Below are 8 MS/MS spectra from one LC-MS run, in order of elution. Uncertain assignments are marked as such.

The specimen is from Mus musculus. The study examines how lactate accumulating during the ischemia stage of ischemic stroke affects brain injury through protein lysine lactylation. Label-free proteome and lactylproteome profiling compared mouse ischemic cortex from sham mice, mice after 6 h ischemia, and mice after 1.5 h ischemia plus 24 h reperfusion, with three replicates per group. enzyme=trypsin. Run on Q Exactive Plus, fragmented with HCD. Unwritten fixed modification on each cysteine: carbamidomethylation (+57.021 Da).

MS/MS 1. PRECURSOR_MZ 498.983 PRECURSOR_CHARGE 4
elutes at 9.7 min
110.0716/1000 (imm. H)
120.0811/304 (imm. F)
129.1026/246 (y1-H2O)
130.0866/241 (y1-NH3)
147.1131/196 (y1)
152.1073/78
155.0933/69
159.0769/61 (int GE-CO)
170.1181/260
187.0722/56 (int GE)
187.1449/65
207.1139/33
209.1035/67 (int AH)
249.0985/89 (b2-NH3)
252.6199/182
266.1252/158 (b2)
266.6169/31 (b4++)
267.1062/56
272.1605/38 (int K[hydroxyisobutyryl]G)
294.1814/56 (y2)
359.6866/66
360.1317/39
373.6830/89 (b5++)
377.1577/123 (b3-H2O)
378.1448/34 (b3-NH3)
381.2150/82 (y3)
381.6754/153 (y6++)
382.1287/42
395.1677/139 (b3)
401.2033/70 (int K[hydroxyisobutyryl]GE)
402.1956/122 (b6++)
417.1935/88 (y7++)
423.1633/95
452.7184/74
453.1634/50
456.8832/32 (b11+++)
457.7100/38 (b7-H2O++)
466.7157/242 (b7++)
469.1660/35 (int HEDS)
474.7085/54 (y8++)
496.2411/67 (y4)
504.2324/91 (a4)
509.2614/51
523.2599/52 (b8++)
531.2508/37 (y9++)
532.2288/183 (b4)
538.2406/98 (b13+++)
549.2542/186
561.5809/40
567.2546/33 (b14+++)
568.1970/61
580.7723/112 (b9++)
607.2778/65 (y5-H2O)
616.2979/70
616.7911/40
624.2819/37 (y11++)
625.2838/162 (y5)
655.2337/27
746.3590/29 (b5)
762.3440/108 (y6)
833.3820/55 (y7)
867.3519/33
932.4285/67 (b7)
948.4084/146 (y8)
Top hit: HQEHK[hydroxyisobutyryl]GEIDAHEDSFK - 90%
Bond coverage: 14 of 15
Observed mass: 1991.903 Da

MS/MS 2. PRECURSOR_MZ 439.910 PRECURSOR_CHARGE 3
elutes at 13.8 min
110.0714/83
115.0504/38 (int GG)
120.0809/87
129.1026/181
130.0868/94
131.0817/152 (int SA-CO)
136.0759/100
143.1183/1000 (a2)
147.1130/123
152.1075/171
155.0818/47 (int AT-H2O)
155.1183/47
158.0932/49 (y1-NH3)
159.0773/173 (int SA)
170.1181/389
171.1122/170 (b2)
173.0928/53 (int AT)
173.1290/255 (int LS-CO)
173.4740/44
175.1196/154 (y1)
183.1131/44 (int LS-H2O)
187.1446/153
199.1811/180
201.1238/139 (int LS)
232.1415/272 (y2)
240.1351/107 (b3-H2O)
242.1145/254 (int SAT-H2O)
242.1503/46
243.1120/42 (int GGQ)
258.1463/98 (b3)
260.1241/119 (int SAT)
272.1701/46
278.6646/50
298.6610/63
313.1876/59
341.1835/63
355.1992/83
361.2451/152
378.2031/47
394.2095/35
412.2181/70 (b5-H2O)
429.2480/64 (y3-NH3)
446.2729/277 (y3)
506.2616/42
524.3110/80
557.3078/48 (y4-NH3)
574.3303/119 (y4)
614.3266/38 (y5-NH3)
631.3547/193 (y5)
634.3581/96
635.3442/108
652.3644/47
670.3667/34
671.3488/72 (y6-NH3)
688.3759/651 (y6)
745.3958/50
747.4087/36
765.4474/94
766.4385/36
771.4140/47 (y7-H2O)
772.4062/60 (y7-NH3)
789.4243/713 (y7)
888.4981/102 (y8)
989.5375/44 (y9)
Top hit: GLSATVTGGQK[hydroxyisobutyryl]GR - 90%
Bond coverage: 11 of 12
Observed mass: 1316.708 Da

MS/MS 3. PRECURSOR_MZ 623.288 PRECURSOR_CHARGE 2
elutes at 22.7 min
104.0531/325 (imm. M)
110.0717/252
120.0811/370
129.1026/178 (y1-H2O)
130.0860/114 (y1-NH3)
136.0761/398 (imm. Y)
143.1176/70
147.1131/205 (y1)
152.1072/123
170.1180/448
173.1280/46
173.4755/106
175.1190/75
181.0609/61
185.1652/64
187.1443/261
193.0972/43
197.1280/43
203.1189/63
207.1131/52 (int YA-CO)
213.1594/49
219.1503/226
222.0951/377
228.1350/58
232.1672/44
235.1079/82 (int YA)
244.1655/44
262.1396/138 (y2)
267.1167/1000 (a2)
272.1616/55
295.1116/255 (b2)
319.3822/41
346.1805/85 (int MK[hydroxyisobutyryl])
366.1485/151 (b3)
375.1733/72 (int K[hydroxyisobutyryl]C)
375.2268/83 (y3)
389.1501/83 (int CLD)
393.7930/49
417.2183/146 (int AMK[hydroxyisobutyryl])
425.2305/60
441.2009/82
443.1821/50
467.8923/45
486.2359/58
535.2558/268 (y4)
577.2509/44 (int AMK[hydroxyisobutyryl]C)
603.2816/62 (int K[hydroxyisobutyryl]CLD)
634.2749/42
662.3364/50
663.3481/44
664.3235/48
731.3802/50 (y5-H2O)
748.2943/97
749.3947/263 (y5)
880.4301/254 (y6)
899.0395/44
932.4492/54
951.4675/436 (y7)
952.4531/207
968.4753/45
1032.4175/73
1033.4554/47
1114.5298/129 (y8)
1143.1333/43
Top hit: MYAMK[hydroxyisobutyryl]CLDK - 90%
Bond coverage: 8 of 8
Observed mass: 1244.561 Da

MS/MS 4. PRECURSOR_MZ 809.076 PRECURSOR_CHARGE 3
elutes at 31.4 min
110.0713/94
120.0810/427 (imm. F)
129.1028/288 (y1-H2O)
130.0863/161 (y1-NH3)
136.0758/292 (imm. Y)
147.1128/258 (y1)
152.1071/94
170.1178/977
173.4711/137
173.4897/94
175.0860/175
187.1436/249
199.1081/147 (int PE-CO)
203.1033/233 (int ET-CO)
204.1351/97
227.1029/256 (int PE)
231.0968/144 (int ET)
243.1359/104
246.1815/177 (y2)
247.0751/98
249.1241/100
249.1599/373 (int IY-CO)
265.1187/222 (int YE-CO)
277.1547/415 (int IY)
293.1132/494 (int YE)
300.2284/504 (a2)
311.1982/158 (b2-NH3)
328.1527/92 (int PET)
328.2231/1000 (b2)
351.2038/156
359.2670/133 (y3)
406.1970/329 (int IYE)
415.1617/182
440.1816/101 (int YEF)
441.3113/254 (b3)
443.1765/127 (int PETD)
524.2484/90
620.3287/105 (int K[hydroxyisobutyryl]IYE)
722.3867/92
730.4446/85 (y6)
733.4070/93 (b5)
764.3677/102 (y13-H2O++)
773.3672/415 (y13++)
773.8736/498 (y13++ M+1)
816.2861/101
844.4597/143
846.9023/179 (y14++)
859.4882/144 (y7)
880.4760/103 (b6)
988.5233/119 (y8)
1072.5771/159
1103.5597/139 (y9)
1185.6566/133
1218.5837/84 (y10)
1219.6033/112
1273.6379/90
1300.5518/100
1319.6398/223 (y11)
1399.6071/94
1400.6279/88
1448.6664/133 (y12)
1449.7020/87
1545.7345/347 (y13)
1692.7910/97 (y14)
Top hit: IK[hydroxyisobutyryl]IYEFPETDDEEENKLVK - 90%
Bond coverage: 14 of 18
Observed mass: 2424.206 Da

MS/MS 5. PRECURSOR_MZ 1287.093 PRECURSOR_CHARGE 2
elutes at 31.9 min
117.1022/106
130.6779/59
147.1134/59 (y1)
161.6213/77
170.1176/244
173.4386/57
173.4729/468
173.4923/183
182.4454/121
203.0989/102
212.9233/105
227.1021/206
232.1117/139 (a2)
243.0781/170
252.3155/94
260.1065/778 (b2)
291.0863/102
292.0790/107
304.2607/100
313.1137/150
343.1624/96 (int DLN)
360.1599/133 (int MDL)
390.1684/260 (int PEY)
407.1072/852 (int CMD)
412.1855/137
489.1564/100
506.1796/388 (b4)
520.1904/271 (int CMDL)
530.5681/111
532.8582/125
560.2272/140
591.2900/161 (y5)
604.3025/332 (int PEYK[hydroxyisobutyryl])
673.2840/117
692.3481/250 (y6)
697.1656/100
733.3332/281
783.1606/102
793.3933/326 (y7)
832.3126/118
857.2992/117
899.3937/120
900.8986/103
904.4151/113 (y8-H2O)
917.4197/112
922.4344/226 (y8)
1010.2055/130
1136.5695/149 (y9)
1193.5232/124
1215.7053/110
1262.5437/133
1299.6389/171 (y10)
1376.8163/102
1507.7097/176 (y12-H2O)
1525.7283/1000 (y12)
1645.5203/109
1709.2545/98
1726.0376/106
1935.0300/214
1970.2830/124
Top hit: VCMDLNDTVPEYK[hydroxyisobutyryl]ETTEESVK - 90%
Bond coverage: 10 of 20
Observed mass: 2572.171 Da

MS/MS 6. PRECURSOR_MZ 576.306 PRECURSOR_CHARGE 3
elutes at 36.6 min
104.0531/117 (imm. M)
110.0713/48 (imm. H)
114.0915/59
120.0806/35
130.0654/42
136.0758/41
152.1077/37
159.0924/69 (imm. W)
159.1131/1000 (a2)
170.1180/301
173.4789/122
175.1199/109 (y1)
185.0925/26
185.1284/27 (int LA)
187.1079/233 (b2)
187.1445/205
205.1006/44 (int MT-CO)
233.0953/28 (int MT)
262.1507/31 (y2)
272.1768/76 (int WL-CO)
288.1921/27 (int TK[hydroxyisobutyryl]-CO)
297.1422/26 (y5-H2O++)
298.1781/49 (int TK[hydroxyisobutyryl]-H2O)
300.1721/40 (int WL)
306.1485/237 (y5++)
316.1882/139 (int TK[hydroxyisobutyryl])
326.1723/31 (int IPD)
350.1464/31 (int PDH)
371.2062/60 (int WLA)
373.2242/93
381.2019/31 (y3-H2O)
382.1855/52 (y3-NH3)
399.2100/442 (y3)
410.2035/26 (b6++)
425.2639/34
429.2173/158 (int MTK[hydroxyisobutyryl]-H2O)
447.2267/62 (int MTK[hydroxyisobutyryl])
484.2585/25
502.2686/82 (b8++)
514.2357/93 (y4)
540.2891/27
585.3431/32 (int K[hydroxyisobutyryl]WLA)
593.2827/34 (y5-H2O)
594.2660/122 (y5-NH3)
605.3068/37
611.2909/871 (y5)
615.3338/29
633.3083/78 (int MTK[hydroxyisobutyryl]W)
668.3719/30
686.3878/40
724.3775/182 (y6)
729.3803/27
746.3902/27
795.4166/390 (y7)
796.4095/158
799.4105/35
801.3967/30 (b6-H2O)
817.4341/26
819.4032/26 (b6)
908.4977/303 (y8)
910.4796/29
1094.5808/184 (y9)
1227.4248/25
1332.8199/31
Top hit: SVMTK[hydroxyisobutyryl]WLAIPDHSR - 70%
Observed mass: 1725.896 Da

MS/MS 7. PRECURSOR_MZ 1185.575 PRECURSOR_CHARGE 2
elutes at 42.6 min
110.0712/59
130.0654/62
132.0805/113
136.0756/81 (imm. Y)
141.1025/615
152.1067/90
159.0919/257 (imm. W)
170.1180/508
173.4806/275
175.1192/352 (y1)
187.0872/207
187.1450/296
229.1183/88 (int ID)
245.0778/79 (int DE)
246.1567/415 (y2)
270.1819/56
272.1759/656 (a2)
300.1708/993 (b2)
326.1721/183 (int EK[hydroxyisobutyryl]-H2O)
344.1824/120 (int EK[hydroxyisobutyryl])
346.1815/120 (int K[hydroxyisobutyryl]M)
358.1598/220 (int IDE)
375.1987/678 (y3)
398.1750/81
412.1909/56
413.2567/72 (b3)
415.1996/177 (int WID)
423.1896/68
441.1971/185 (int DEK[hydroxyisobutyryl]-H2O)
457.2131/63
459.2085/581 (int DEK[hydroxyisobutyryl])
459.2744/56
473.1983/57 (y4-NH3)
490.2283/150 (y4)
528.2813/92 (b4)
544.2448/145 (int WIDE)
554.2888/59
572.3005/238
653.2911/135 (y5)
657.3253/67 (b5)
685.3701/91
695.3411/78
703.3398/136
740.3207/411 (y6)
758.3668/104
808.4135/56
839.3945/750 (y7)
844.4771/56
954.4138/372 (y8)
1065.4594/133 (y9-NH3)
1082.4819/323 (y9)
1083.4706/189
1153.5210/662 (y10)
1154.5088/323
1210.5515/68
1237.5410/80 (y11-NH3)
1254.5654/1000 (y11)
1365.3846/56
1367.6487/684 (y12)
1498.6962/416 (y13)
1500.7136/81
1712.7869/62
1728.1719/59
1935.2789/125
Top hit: LWIDEK[hydroxyisobutyryl]MLTAQDVSYDEAR selected as M+1 - 90%
Bond coverage: 17 of 18
Observed mass: 2369.135 Da (M+1 peak)

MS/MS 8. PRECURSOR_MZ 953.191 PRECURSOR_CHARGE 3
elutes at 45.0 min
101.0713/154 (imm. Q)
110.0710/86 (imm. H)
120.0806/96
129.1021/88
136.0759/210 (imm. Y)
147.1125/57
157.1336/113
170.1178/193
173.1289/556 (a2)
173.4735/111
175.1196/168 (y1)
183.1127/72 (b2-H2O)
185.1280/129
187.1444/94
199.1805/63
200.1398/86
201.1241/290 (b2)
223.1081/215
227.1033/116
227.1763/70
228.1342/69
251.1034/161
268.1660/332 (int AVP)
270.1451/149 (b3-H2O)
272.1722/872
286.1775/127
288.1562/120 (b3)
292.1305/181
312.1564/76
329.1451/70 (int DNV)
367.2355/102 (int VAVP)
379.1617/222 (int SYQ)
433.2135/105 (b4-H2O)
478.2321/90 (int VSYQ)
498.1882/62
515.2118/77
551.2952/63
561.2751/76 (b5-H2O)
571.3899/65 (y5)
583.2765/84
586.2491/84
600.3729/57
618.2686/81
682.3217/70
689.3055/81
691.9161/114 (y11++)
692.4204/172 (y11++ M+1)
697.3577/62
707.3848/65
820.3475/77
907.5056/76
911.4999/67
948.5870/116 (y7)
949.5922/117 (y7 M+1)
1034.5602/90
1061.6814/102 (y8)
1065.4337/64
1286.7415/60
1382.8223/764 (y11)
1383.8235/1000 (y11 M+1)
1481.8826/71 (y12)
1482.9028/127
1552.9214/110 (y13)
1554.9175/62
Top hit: TVSYQVIGEDNVAVPSHLYK[hydroxyisobutyryl]VILAR - 35%
Observed mass: 2856.551 Da